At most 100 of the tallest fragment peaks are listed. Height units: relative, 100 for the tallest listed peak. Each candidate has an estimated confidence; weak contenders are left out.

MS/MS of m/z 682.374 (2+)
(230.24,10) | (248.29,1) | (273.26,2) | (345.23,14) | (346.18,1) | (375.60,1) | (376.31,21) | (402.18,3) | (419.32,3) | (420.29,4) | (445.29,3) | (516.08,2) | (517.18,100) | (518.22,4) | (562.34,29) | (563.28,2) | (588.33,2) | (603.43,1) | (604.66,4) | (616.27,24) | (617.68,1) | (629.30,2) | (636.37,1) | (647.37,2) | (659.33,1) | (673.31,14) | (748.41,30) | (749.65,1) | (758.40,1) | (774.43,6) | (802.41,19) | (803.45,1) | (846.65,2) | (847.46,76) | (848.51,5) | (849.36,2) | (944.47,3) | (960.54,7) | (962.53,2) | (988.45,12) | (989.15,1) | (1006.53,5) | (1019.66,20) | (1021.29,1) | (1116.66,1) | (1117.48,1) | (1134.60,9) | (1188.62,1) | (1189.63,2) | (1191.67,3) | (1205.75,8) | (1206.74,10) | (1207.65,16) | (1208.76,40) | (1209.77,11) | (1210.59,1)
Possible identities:
  (tmt)-DGDVWWK(tmt)	99%
Matched intensity: 72%; Residues whose order the peaks leave open: none
Explained peaks:
345.23	b(1)
376.31	y(1)
402.18	b(2)
517.18	b(3)
518.22	b(3) M+1
562.34	y(2)
563.28	y(2) M+1
588.33	a(4)
616.27	b(4)
673.31	precursor-H2O²⁺
748.41	y(3)
774.43	a(5)
802.41	b(5)
803.45	b(5) M+1
847.46	y(4)
848.51	y(4) M+1
944.47	y(5)-H2O
960.54	a(6)
962.53	y(5)
988.45	b(6)
1019.66	y(6)

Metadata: The sample derives from Paratrimastix pyriformis. Conditions of this sample: material: cells; tmt channels: differential centrifugation subcellular fractions (LOPIT). Enzyme used for proteolysis: trypsin. Spectra were recorded on Orbitrap Fusion using CID fragmentation. Fragments were measured at unit resolution, so match them within 0.5 m/z.